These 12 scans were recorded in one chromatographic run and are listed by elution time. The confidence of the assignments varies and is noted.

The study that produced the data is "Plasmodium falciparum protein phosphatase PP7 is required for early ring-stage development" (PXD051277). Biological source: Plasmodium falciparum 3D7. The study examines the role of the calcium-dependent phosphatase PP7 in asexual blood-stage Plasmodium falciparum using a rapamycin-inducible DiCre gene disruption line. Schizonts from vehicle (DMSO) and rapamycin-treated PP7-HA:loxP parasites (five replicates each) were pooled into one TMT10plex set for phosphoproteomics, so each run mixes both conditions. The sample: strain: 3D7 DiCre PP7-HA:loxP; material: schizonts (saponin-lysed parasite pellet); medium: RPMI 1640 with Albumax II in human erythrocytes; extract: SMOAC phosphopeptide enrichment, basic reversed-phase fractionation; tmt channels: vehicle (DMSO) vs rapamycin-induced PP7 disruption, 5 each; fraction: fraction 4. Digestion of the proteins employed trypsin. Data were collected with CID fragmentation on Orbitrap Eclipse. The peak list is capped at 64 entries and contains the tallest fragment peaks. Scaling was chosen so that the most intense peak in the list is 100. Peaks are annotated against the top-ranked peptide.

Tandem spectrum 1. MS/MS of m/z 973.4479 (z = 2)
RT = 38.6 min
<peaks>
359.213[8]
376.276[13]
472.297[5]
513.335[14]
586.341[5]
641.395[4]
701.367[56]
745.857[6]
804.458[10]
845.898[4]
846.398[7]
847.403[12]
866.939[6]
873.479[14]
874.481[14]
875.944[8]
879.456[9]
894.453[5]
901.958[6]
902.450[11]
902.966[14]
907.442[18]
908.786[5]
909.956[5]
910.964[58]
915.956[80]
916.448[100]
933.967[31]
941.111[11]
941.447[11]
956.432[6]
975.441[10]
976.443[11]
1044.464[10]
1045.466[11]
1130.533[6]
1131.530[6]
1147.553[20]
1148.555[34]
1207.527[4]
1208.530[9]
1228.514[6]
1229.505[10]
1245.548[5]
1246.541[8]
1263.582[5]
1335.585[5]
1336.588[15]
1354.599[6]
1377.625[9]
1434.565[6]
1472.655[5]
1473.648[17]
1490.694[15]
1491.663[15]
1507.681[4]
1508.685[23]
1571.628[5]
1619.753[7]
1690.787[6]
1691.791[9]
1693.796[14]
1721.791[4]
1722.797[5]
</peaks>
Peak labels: 701.367 b4 | 1147.553 y7-H3PO4 | 874.481 y5-H3PO4 13C | 873.479 y5-H3PO4 | 513.335 y2 | 376.276 y1 | 1045.466 b7-H3PO4 13C | 976.443 b6 13C | 804.458 y4 | 975.441 b6 | 1044.464 b7-H3PO4 | 359.213 b1 | 1228.514 y7-NH3 | 1335.585 b9-H3PO4 | 586.341 b3 | 472.297 b2 | 1472.655 b10-H3PO4 | 641.395 y3 | 1207.527 b8-H3PO4
Match: (tmt)-ELNDC(cam)NS(ph)YQHK(tmt)
Posterior probability: 0.99
Close rivals: none found
Modified residues: a TMT 6/10/11-plex tag on the N-terminus, carbamidomethylation on C5, phosphorylation on S7 and a TMT 6/10/11-plex tag on K11
Elemental formula: C73[13C]8H127N20[15N]2O29PS
Calculated mass: 1944.8807 Da
Explained intensity: 26%
Order not shown by the fragments: C5-N6

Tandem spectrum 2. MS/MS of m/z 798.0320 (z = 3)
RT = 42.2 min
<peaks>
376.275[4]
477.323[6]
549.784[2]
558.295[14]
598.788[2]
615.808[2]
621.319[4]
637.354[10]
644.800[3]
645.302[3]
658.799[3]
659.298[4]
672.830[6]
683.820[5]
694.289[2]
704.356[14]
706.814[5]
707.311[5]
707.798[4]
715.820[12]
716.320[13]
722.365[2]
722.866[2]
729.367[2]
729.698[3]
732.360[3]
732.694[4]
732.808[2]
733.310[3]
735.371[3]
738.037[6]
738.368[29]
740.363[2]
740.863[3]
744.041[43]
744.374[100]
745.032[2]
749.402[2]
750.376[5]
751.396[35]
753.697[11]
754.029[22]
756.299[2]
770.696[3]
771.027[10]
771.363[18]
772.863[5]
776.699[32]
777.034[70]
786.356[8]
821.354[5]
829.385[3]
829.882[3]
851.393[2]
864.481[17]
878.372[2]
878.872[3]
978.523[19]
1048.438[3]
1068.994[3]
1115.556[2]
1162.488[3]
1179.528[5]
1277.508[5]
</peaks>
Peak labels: 777.034 prec-CH4SO³⁺ 13C | 751.396 y4 | 776.699 prec-CH4SO³⁺ | 978.523 y6 | 864.481 y5 | 558.295 y7²⁺ | 704.356 b4-H3PO4 | 716.320 b10-H3PO4²⁺ 13C | 715.820 b10-H3PO4²⁺ | 637.354 y3 | 672.830 y9²⁺ | 477.323 y2 | 1179.528 b8-H3PO4 | 1277.508 b8 | 821.354 b11²⁺ | 621.319 b3 | 376.275 y1 | 659.298 b9-H3PO4²⁺ 13C | 1048.438 b6 | 878.872 b12²⁺ 13C | 829.882 b12-H3PO4²⁺ 13C | 658.799 b9-H3PO4²⁺ | 1162.488 b7 | 829.385 b12-H3PO4²⁺ | 878.372 b12²⁺ | 722.866 y10²⁺ 13C | 722.365 y10²⁺ | 615.808 y8²⁺ | 851.393 b5-H3PO4 | 549.784 y7-NH3²⁺ | 756.299 b10-NH3²⁺
Match: (tmt)-NYNT(ph)M(ox)VNDHNINC(cam)TK(tmt)
Posterior probability: 0.99
Close rivals: none found
Modified residues: a TMT 6/10/11-plex tag on the N-terminus, phosphorylation on T4, oxidation on M5, carbamidomethylation on C13 and a TMT 6/10/11-plex tag on K15
Elemental formula: C90[13C]8H157N26[15N]2O35PS2
Calculated mass: 2391.0754 Da
Explained intensity: 49%
Order not shown by the fragments: N1-N3, T4-M5

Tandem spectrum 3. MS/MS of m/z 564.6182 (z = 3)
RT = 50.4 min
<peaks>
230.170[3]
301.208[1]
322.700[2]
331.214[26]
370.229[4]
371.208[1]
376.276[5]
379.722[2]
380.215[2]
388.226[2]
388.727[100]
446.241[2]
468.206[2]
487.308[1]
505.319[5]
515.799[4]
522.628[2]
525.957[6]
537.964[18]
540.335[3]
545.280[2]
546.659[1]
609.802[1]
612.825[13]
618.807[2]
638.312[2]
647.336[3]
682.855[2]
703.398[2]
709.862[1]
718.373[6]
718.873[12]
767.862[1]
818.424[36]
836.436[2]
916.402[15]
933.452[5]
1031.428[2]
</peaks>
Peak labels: 388.727 y4²⁺ | 818.424 b6-H3PO4 | 331.214 y3²⁺ | 916.402 b6 | 612.825 y8²⁺ | 376.276 y1 | 505.319 y2 | 933.452 b7-H3PO4 | 370.229 b2-H3PO4 | 230.170 intact tag | 540.335 b4-H3PO4 | 647.336 y9-H3PO4²⁺ | 380.215 y4-NH3²⁺ | 379.722 y4-H2O²⁺ | 1031.428 b7 | 446.241 y5²⁺ | 638.312 b4 | 468.206 b2 | 703.398 b5-H3PO4 | 545.280 b8-H3PO4²⁺ | 322.700 y3-NH3²⁺ | 487.308 y2-H2O | 609.802 b9-H3PO4²⁺ | 301.208 b1
Match: (tmt)-AS(ph)GLYDDREK(tmt)
Posterior probability: 0.99
Close rivals: none found
Modified residues: a TMT 6/10/11-plex tag on the N-terminus, phosphorylation on S2 and a TMT 6/10/11-plex tag on K10
Elemental formula: C64[13C]8H117N16[15N]2O26P
Calculated mass: 1690.8333 Da
Explained intensity: 80%
Order not shown by the fragments: G3-L4

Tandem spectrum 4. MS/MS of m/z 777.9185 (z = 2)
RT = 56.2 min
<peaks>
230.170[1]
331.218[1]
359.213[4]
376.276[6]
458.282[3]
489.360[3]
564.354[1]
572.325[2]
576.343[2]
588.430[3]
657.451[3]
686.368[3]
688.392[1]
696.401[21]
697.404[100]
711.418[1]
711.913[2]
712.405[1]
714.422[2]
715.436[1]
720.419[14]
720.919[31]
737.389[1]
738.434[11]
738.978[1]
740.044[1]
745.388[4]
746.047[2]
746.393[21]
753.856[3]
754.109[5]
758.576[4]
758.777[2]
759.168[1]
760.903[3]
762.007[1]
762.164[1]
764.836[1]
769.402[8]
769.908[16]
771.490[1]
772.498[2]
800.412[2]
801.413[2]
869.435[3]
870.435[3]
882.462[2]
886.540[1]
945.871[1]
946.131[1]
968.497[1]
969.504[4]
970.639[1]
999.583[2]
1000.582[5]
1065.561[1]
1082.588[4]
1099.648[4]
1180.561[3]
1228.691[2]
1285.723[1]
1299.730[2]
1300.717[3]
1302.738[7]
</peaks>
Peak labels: 769.402 prec-NH3²⁺ | 376.276 y1 | 359.213 b1 | 588.430 y3 | 657.451 y4-H3PO4 | 686.368 b4 | 489.360 y2 | 870.435 b6-H3PO4 13C | 869.435 b6-H3PO4 | 458.282 b2 | 800.412 b5 | 572.325 b3 | 999.583 y7-H3PO4 | 968.497 b7-H3PO4 | 331.218 a1 | 230.170 intact tag | 771.490 y5-H3PO4
Match: (tmt)-EVNNNS(ph)VLK(tmt)
Posterior probability: 0.90
Close rivals: none found
Modified residues: a TMT 6/10/11-plex tag on the N-terminus, phosphorylation on S6 and a TMT 6/10/11-plex tag on K9
Elemental formula: C58[13C]8H114N15[15N]2O23P
Calculated mass: 1553.8220 Da
Explained intensity: 14%
Order not shown by the fragments: none

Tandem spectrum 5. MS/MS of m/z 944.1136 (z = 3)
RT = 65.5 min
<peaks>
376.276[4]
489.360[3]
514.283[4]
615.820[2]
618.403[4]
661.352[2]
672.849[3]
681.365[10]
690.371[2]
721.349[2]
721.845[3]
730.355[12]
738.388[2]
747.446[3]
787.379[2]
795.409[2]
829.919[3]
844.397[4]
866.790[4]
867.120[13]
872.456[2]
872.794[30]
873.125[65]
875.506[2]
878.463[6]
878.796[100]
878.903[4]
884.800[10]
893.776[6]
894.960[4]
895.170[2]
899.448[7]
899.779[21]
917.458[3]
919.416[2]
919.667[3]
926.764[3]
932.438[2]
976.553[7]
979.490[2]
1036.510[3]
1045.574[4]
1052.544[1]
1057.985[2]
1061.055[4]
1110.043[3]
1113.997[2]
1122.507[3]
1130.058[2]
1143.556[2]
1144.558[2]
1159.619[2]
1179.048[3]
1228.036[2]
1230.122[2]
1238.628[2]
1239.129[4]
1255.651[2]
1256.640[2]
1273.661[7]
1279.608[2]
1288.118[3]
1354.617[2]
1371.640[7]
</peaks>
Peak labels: 730.355 b8²⁺ | 681.365 b8-H3PO4²⁺ | 1273.661 y9-H3PO4 | 1371.640 y9 | 976.553 y6 | 514.283 b3-H3PO4 | 1061.055 y14-H3PO4²⁺ | 376.276 y1 | 844.397 b10²⁺ | 878.903 b11-H3PO4²⁺ | 618.403 y3 | 1045.574 y7-H3PO4 | 489.360 y2 | 747.446 y4 | 1110.043 y14²⁺ | 1179.048 b16-H3PO4²⁺ | 721.845 b8-NH3²⁺ | 1036.510 y13²⁺ | 1122.507 b15-H3PO4²⁺ | 787.379 b9²⁺ | 721.349 b8-H2O²⁺ | 1228.036 b16²⁺ | 661.352 b4-H3PO4 | 615.820 b6²⁺ | 875.506 y5 | 795.409 b10-H3PO4²⁺ | 1144.558 y15-H3PO4²⁺ | 979.490 y12²⁺ | 1354.617 y9-NH3 | 1143.556 y7 | 1057.985 b14-H3PO4²⁺ | 738.388 b9-H3PO4²⁺ | 1159.619 y8-H3PO4
Match: (tmt)-TNS(ph)FNK(tmt)NDNNS(ph)TQEEIK(tmt)
Posterior probability: 0.90
Close rivals: (tmt)-T(ph)NSFNK(tmt)NDNNS(ph)TQEEIK(tmt) (confidence 0.10)
These differ only in where the modification sits.
Modified residues: a TMT 6/10/11-plex tag on the N-terminus, phosphorylation on S3, a TMT 6/10/11-plex tag on K6, phosphorylation on S11 and a TMT 6/10/11-plex tag on K17
Elemental formula: C104[13C]12H189N28[15N]3O46P2
Calculated mass: 2829.3192 Da
Explained intensity: 28%
Order not shown by the fragments: T1-S3, N7-D8

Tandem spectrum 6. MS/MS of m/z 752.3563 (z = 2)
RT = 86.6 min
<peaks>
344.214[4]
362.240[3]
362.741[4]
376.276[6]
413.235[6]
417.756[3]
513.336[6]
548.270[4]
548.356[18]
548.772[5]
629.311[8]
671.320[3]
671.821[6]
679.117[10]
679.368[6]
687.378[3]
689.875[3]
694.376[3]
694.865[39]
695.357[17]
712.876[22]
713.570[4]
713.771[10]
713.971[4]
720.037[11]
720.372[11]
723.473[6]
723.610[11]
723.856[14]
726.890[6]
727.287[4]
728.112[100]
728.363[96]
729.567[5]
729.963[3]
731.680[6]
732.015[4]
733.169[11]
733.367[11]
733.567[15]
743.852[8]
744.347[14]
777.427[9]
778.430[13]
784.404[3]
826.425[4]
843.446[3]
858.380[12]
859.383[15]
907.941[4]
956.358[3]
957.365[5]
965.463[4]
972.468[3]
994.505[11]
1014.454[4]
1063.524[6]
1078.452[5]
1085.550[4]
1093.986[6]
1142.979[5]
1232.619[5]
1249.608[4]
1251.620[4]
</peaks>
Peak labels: 548.356 y4 | 858.380 b6-H3PO4 | 777.427 y6 | 629.311 b4-H3PO4 | 413.235 b2-H3PO4 | 727.287 b4 | 344.214 b1 | 956.358 b6
Match: (tmt)-NS(ph)TDNDLIFR
Posterior probability: 0.80
Close rivals: (tmt)-NST(ph)DNDLIFR (confidence 0.10)
These differ only in where the modification sits.

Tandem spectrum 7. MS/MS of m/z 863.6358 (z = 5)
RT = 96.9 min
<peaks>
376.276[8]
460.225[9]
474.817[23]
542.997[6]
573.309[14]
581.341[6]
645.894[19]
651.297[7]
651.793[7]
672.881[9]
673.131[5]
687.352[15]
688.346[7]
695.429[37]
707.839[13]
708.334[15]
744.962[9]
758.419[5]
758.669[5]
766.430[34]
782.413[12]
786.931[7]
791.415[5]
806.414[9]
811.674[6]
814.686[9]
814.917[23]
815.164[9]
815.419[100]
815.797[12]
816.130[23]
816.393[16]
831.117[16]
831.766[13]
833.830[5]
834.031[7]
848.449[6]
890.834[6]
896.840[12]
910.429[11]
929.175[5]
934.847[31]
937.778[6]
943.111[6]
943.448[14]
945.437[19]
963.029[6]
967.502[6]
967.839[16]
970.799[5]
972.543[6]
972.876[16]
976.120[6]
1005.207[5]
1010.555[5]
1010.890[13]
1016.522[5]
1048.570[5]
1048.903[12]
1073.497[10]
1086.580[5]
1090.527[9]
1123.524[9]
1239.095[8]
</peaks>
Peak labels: 695.429 y8²⁺ | 474.817 y4²⁺ | 645.894 y7²⁺ | 945.437 b6 | 967.839 y18³⁺ 13C | 816.393 b5 | 687.352 b4 | 573.309 b3 | 1073.497 b7 | 744.962 y9²⁺ | 460.225 b2 | 376.276 y1 | 967.502 y18³⁺ | 963.029 y13-H3PO4²⁺ | 848.449 y15³⁺ | 1005.207 y19³⁺
Match: (tmt)-DDINEEQNNIDEIYK(tmt)S(ph)DDHVVNLDNTK(tmt)K(tmt)
Posterior probability: 0.98
Close rivals: none found
Modified residues: a TMT 6/10/11-plex tag on the N-terminus, a TMT 6/10/11-plex tag on K15, phosphorylation on S16, a TMT 6/10/11-plex tag on K27 and a TMT 6/10/11-plex tag on K28
Elemental formula: C170[13C]16H298N43[15N]4O67P
Calculated mass: 4313.1512 Da
Explained intensity: 28%
Order not shown by the fragments: D1-D2, D11-I13, Y14-H19, N22-D24, N25-K27

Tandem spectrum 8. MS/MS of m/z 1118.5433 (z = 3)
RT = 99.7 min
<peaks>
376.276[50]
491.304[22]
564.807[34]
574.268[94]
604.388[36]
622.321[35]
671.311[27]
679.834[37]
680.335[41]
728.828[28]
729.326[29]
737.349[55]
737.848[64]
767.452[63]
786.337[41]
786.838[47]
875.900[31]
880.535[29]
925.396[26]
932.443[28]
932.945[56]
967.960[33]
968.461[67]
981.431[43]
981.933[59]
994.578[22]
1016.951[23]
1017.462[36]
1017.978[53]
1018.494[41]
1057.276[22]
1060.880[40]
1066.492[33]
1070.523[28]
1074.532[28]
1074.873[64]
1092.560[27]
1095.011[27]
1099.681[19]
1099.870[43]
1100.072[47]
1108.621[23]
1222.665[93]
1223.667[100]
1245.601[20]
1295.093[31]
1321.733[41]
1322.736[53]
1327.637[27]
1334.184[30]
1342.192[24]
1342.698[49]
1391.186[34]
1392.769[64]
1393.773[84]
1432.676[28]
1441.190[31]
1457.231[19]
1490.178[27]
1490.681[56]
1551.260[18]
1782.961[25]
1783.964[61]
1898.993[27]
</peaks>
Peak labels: 1223.667 y8 13C | 574.268 b3 | 1222.665 y8 | 1393.773 y10 13C | 968.461 b13-H3PO4²⁺ 13C | 737.848 b9-H3PO4²⁺ 13C | 1392.769 y10 | 767.452 y4 | 981.933 b12²⁺ 13C | 932.945 b12-H3PO4²⁺ 13C | 737.349 b9-H3PO4²⁺ | 1322.736 y9 13C | 376.276 y1 | 786.838 b9²⁺ 13C | 981.431 b12²⁺ | 786.337 b9²⁺ | 680.335 b8-H3PO4²⁺ 13C | 1321.733 y9 | 679.834 b8-H3PO4²⁺ | 604.388 y3 | 622.321 b7-H3PO4²⁺ | 564.807 b6-H3PO4²⁺ | 1066.492 b14²⁺ | 967.960 b13-H3PO4²⁺ | 875.900 b11-H3PO4²⁺ | 729.326 b8²⁺ 13C | 880.535 y5 | 932.443 b12-H3PO4²⁺ | 728.828 b8²⁺ | 671.311 b7²⁺ | 1782.961 y13 | 1108.621 y7 | 1016.951 b13²⁺ | 994.578 y6 | 491.304 y2
Match: (tmt)-DNDNK(tmt)T(ph)DDDNYIAVNNNLYLDK(tmt)
Posterior probability: 0.99
Close rivals: none found
Modified residues: a TMT 6/10/11-plex tag on the N-terminus, a TMT 6/10/11-plex tag on K5, phosphorylation on T6 and a TMT 6/10/11-plex tag on K22
Elemental formula: C132[13C]12H225N33[15N]3O53P
Calculated mass: 3352.6069 Da
Explained intensity: 62%
Order not shown by the fragments: D1-D3, N4-D7, N10-I12

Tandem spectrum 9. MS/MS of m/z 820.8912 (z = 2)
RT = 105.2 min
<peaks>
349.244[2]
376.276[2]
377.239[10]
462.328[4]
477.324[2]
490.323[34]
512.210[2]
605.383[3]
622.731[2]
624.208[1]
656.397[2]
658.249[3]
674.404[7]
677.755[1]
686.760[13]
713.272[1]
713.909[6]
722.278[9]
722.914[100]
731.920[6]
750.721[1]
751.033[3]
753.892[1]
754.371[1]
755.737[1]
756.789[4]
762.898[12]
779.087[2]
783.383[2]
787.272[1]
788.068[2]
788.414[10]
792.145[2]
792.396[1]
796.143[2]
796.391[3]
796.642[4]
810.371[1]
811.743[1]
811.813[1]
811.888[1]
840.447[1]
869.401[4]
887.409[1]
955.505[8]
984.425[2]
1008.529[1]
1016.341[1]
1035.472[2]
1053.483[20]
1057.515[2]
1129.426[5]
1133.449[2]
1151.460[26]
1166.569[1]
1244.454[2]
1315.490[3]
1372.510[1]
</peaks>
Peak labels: 490.323 b2 | 1151.460 y7 | 1053.483 y7-H3PO4 | 377.239 b1 | 674.404 y4-H3PO4 | 869.401 b5 | 462.328 a2 | 605.383 y3 | 349.244 a1 | 376.276 y1 | 656.397 b4-H3PO4 | 1133.449 y7-H2O | 477.324 y2 | 811.888 prec-H2O²⁺ | 754.371 b4 | 1166.569 y8-H3PO4 | 887.409 y5
Match: (tmt)-FIPS(ph)DS(ph)QTK(tmt)
Posterior probability: 0.99
Close rivals: none found
Modified residues: a TMT 6/10/11-plex tag on the N-terminus, phosphorylation on S4, phosphorylation on S6 and a TMT 6/10/11-plex tag on K9
Elemental formula: C61[13C]8H113N13[15N]2O26P2
Calculated mass: 1639.7666 Da
Explained intensity: 35%
Order not shown by the fragments: P3-S4

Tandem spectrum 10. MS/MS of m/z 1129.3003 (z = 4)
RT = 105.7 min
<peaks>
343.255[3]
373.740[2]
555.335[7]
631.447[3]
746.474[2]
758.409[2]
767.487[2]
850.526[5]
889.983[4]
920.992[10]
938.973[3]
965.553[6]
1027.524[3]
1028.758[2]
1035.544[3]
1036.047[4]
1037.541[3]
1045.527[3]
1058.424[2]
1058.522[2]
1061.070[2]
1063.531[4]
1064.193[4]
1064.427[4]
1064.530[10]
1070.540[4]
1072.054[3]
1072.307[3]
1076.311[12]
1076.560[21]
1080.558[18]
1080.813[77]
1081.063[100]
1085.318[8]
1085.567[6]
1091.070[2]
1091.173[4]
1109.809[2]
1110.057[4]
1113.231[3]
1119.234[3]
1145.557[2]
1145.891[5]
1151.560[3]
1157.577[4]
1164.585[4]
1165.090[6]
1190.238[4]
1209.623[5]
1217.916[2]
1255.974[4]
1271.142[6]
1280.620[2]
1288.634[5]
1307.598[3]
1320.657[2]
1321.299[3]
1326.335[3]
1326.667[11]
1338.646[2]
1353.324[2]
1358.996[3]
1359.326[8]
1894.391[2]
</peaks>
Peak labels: 920.992 y14²⁺ | 555.335 b3 | 1271.142 y20²⁺ | 965.553 b7-H3PO4 | 1165.090 y18²⁺ 13C | 1288.634 b18-H3PO4²⁺ | 850.526 b6-H3PO4 | 1036.047 y16²⁺ 13C | 1063.531 b7 | 1164.585 y18²⁺ | 631.447 y3 | 1045.527 b7-H2O | 343.255 b1 | 1035.544 y16²⁺ | 758.409 y11²⁺ | 767.487 b5 | 1091.070 y17-H2O²⁺ | 746.474 y4 | 373.740 y4²⁺
Match: (tmt)-IPDLVT(ph)DENEK(tmt)T(ph)NVEETQPVENVNNVNDDVRK(tmt)
Posterior probability: 0.90
Close rivals: none found
Modified residues: a TMT 6/10/11-plex tag on the N-terminus, phosphorylation on T6, a TMT 6/10/11-plex tag on K11, phosphorylation on T12 and a TMT 6/10/11-plex tag on K32
Elemental formula: C176[13C]12H310N47[15N]3O73P2
Calculated mass: 4513.1871 Da
Explained intensity: 17%
Order not shown by the fragments: P2-D3, L4-V5, T6-D7, E8-T12, N13-V14, T17-Q18, P19-E21, N22-D28, V30-K32

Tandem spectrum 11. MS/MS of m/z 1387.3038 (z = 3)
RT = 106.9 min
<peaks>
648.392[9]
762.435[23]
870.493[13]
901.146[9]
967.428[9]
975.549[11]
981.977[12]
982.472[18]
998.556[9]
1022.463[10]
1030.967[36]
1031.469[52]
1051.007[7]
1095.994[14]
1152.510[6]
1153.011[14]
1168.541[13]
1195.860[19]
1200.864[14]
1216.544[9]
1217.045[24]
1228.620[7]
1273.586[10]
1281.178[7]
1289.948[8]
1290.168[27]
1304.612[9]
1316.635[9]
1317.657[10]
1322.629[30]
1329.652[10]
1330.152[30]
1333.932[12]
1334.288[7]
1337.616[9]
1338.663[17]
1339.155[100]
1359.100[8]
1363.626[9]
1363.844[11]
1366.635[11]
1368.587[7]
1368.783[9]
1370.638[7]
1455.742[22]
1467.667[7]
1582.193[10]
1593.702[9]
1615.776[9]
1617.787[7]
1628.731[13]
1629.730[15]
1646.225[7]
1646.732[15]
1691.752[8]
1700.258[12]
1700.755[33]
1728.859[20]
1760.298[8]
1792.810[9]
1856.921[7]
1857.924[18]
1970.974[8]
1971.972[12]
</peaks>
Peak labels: 1031.469 y16²⁺ 13C | 1030.967 y16²⁺ | 1217.045 y19²⁺ 13C | 762.435 y5 | 1455.742 b11 | 1728.859 b13 | 982.472 y16-H3PO4²⁺ 13C | 1629.730 y12 13C | 1153.011 y18²⁺ 13C | 870.493 b6 | 1628.731 y12 | 1971.972 b15 13C | 981.977 y16-H3PO4²⁺ | 975.549 y7 | 1022.463 y16-NH3²⁺ | 998.556 b7 | 1316.635 y10-NH3 | 1216.544 y19²⁺ | 648.392 y4 | 1615.776 b12 | 1970.974 b15 | 1856.921 b14 | 1228.620 b9 | 1152.510 y18²⁺
Match: (tmt)-GDQLNIQDDNLC(cam)IQNEPTSFS(ph)QDNENVNASNK(tmt)
Posterior probability: 0.55
Close rivals: (tmt)-GDQLNIQDDNLC(cam)IQNEPTS(ph)FSQDNENVNASNK(tmt) (confidence 0.25); (tmt)-GDQLNIQDDNLC(cam)IQNEPT(ph)SFSQDNENVNASNK(tmt) (confidence 0.05)
These differ only in where the modification sits.

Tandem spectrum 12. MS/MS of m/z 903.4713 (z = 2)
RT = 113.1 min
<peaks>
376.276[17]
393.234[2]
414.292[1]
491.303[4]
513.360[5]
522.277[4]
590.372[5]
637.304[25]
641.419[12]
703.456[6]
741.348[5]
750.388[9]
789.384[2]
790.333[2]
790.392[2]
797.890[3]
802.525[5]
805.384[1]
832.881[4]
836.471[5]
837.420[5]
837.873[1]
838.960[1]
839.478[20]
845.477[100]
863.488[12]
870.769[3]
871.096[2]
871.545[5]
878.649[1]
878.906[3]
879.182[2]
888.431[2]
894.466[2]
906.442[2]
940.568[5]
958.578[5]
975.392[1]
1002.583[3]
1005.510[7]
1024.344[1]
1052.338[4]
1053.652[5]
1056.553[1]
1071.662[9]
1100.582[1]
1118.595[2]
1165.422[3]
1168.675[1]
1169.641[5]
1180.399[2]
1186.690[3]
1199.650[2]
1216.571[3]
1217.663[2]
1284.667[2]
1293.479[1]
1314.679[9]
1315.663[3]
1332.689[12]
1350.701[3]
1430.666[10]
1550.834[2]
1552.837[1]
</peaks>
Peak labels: 637.304 b3 | 376.276 y1 | 1332.689 b10-H3PO4 | 1430.666 b10 | 1071.662 y8-H3PO4 | 750.388 b4 | 1005.510 b7-H3PO4 | 703.456 y4 | 802.525 y5 | 1169.641 y8 | 590.372 y3 | 837.420 b5 | 958.578 y7-H3PO4 | 871.545 y6-H3PO4 | 522.277 b2 | 491.303 y2 | 1216.571 b8 | 1186.690 y9-H3PO4 | 1118.595 b8-H3PO4 | 906.442 b6-H3PO4 | 894.466 prec-H2O²⁺ | 1217.663 b9-H3PO4 | 1284.667 y9 | 393.234 b1 | 1056.553 y7
Match: (tmt)-YEDISS(ph)VIVDK(tmt)
Posterior probability: 0.99
Close rivals: none found
Modified residues: a TMT 6/10/11-plex tag on the N-terminus, phosphorylation on S6 and a TMT 6/10/11-plex tag on K11
Elemental formula: C72[13C]8H131N14[15N]2O28P
Calculated mass: 1804.9265 Da
Explained intensity: 39%
Order not shown by the fragments: none